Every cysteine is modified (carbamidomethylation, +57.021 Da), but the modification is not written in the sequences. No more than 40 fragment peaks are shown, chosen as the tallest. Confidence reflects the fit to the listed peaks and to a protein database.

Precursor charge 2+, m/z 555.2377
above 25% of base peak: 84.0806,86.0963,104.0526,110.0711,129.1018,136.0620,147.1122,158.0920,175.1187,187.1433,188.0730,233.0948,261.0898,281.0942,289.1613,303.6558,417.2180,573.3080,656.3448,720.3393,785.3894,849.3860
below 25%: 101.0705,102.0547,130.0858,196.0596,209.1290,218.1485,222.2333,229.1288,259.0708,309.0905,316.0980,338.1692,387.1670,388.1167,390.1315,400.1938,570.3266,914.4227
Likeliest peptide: MEEM(+15.99)GVQGGR (0.99)
Chemical formula: C42H72N14O17S2 | Theoretical neutral mass: 1108.4641 Da | Error: -3.0 ppm | Backbone bonds with an ion: 6 of 9 | Observed mass: 1108.461 Da
Fragment assignments:
| m/z | ion |
|---|---|
| 233.0948 | a2 |
| 104.0526 | imm. M |
| 573.3080 | y6 |
| 175.1187 | y1 |
| 289.1613 | y3 |
| 417.2180 | y4 |
| 261.0898 | b2 |
| 785.3894 | y8-CH4SO |
| 656.3448 | y7-CH4SO |
| 849.3860 | y8 |
| 158.0920 | y1-NH3 |
| 720.3393 | y7 |
| 400.1938 | y4-NH3 |
| 102.0547 | imm. E |
| 101.0705 | imm. Q |
| 390.1315 | b3 |

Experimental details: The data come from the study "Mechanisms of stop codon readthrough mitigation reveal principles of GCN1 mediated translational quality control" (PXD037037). Species listed for the study: Caenorhabditis elegans and Homo sapiens. The digesting enzyme was trypsin. Fragmentation was carried out by HCD, with Q Exactive HF as the instrument.